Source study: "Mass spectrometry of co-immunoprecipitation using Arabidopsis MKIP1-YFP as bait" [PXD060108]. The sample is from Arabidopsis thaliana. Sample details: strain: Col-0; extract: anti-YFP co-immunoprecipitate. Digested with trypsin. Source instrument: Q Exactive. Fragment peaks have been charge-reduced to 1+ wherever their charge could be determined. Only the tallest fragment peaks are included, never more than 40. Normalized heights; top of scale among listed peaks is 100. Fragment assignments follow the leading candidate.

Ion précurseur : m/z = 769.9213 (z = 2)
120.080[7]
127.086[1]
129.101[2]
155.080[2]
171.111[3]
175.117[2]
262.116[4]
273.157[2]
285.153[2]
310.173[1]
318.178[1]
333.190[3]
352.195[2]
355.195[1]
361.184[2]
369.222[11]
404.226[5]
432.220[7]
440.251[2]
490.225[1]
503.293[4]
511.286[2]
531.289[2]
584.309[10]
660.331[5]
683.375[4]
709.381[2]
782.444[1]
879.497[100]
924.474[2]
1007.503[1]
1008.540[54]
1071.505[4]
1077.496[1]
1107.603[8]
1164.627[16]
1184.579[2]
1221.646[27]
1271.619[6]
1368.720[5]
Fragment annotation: {"175.12": "y1", "369.22": "y3", "584.31": "y5", "683.38": "y6", "782.44": "y7", "879.50": "y8", "440.25": "y8^2", "1008.54": "y9", "1107.60": "y10", "1164.63": "y11", "1221.65": "y12", "1368.72": "y13", "171.11": "b2", "318.18": "b3", "432.22": "b5", "531.29": "b6", "660.33": "b7", "352.20": "y3-17", "404.23": "a5", "503.29": "a6", "262.12": "internal FGG", "361.18": "internal FGGV", "511.29": "internal PVVSQ", "120.08": "imm(F)"}
Peptide call: VAFGGVEPVVSQPPR, 0.99
Modifications: none; Formula: C70H111N19O20; Calculated mass: 1537.8253 Da; Matched intensity: 89%; Backbone bonds with an ion: 11 of 14; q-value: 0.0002; Neutral mass: 1537.828 Da; Order taken from the database: V1-A2, S11-Q12